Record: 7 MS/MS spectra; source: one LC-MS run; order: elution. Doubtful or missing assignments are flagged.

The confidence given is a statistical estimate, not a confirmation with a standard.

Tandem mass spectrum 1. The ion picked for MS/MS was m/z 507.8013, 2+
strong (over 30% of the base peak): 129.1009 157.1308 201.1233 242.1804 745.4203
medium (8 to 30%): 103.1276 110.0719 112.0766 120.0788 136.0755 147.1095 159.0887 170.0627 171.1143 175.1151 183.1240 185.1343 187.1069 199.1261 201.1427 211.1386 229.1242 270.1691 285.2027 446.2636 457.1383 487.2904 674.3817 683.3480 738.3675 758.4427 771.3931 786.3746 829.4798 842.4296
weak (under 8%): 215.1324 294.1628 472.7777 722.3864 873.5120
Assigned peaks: {"758.4427": "y7+", "829.4798": "y8+ +A", "129.1009": "y1-H2O+", "201.1233": "y2-NH3+", "157.1308": "a2+"}
Suggested sequence: ALADVVVQAK with an M+1 precursor (60%); anything else (40%)
Neutral mass: 1013.588 Da (M+1 peak)

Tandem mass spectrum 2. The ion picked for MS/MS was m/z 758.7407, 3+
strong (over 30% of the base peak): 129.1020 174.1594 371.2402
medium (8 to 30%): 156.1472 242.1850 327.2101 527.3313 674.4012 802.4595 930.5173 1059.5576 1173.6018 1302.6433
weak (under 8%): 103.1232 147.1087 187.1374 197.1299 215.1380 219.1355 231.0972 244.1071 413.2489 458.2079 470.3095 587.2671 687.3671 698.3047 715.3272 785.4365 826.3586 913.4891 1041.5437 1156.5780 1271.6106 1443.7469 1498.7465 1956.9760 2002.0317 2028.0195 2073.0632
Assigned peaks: {"371.2402": "y3+ +PVR", "470.3095": "y4+ +V", "527.3313": "y5+ +G", "674.4012": "y6+ +F", "802.4595": "y7+ +Q", "930.5173": "y8+ +Q", "1059.5576": "y9+ +E", "1173.6018": "y10+ +N", "1302.6433": "y11+ +E", "215.1380": "b2+ +TL", "785.4365": "y7-NH3+", "913.4891": "y8-NH3+", "1041.5437": "y9-H2O+", "1156.5780": "y10-NH3+", "197.1299": "b2-H2O+", "231.0972": "int. TE"}
Suggested sequence: TLISWRLTENEQQFGVPVR with an M+1 precursor (99%)
Mods: none
Neutral mass: 2273.200 Da (M+1 peak)

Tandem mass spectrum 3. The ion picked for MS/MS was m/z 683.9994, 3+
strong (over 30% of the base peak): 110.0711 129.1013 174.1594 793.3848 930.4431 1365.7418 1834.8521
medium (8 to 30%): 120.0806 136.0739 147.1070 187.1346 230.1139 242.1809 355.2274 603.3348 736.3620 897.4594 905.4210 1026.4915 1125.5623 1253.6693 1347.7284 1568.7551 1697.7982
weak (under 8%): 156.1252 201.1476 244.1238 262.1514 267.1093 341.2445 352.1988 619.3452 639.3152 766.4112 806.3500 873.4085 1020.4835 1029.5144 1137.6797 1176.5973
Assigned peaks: {"262.1514": "y2+ +SR", "736.3620": "y6+", "793.3848": "y7+ +G", "930.4431": "y8+ +H", "1029.5144": "y9+ +V", "1568.7551": "y14+", "1697.7982": "y15+ +E", "1834.8521": "y16+ +H", "352.1988": "b3+ +TIH", "639.3152": "b6+ +EGT", "873.4085": "b8+ +YA", "1020.4835": "b9+ +F", "110.0711": "immonium H", "120.0806": "immonium F", "136.0739": "immonium Y"}
Suggested sequence: TIHEGTYAFVHGPTFESR with an M+1 precursor (99%)
Mods: none
Neutral mass: 2048.976 Da (M+1 peak)

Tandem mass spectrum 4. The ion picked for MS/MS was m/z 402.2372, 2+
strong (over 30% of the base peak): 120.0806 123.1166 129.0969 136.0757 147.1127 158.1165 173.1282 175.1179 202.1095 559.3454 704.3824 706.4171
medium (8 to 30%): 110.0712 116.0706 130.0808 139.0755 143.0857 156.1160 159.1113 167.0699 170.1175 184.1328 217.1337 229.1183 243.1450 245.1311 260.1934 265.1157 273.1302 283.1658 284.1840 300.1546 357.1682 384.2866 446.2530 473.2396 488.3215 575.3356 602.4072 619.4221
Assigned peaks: {"147.1127": "y1+ +K", "260.1934": "y2+ +L", "446.2530": "y4+ +DA", "559.3454": "y5+ +L", "706.4171": "y6+ +F", "245.1311": "b2+ +PF", "473.2396": "b4+ +LD", "217.1337": "a2+", "300.1546": "int. LDA", "120.0806": "immonium F"}
Suggested sequence: PFLDALK (99%)
Mods: none
Neutral mass: 802.460 Da

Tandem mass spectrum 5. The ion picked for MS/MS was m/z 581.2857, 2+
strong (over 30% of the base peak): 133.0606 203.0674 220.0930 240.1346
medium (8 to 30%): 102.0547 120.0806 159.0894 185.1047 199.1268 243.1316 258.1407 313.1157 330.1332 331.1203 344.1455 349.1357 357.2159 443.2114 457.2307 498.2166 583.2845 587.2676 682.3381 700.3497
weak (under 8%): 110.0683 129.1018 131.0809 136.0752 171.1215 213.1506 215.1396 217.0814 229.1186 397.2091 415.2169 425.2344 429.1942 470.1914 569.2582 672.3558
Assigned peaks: {"133.0606": "y1+ +N", "220.0930": "y2+ +S", "349.1357": "y3+ +E", "258.1407": "b3+ +ASV", "357.2159": "b4+ +V", "587.2676": "b6+ +DD", "700.3497": "b7+ +I", "203.0674": "y2-NH3+", "331.1203": "y3-H2O+", "240.1346": "b3-H2O+", "569.2582": "b6-H2O+", "682.3381": "b7-H2O+", "131.0809": "a2+", "672.3558": "a7+", "217.0814": "int. ES", "229.1186": "int. DI", "344.1455": "int. DDI", "443.2114": "int. VDDI", "457.2307": "int. DDII", "102.0547": "immonium E"}
Suggested sequence: ASVVDDIIESN (99%)
Mods: none
Neutral mass: 1160.557 Da

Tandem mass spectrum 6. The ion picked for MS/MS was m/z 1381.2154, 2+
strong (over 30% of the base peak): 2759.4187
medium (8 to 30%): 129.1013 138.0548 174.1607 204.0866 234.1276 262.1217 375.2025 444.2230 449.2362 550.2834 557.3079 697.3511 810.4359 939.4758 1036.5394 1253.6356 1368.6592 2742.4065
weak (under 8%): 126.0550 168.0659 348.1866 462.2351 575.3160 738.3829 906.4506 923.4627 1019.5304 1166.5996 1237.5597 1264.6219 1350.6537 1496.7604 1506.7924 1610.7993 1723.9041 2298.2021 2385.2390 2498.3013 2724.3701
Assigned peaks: {"348.1866": "y3+ +NSK", "449.2362": "y4+ +T", "550.2834": "y5+ +T", "697.3511": "y6+ +F", "810.4359": "y7+ +L", "939.4758": "y8+ +E", "1166.5996": "y10+ +NI", "1253.6356": "y11+ +S", "1368.6592": "y12+ +N[Deamidated]", "1496.7604": "y13+ +K", "1610.7993": "y14+ +N", "1723.9041": "y15+ +L", "2298.2021": "y20+", "2385.2390": "y21+ +S", "2498.3013": "y22+ +L", "262.1217": "b2+ +NF", "375.2025": "b3+ +L", "462.2351": "b4+ +S", "575.3160": "b5+ +L", "738.3829": "b6+ +Y", "923.4627": "b8+ +GQ", "1036.5394": "b9+ +L", "1506.7924": "b13+", "129.1013": "y1-H2O+", "1350.6537": "y12-H2O+", "444.2230": "b4-H2O+", "557.3079": "b5-H2O+", "1019.5304": "b9-NH3+", "234.1276": "a2+", "2759.4187": "precursor+"}
Suggested sequence: NFLSLYGQLLNKN[Deamidated]SNIELFTTNSK with an M+2 precursor (90%)
Mods: deamidation on N13
Neutral mass: 2760.416 Da (M+2 peak)

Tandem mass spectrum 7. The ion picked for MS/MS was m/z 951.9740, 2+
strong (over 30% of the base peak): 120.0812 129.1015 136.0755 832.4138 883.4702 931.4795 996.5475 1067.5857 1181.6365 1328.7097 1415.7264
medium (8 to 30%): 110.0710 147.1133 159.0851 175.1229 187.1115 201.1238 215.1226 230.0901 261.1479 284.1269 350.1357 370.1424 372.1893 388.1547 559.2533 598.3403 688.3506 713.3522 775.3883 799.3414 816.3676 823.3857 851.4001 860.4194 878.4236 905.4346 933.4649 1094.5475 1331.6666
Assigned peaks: {"598.3403": "y4+", "713.3522": "y5+ +D", "883.4702": "y7+ +GL", "996.5475": "y8+ +L", "1067.5857": "y9+ +A", "1181.6365": "y10+ +N", "1328.7097": "y11+ +F", "1415.7264": "y12+ +S", "370.1424": "b5-H2O+", "120.0812": "immonium F", "136.0755": "immonium Y"}
Suggested sequence: SADGGVSFNALGLDYFLR with an M+1 precursor (90%)
Mods: none
Neutral mass: 1901.933 Da (M+1 peak)

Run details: Proteolytic enzyme: trypsin.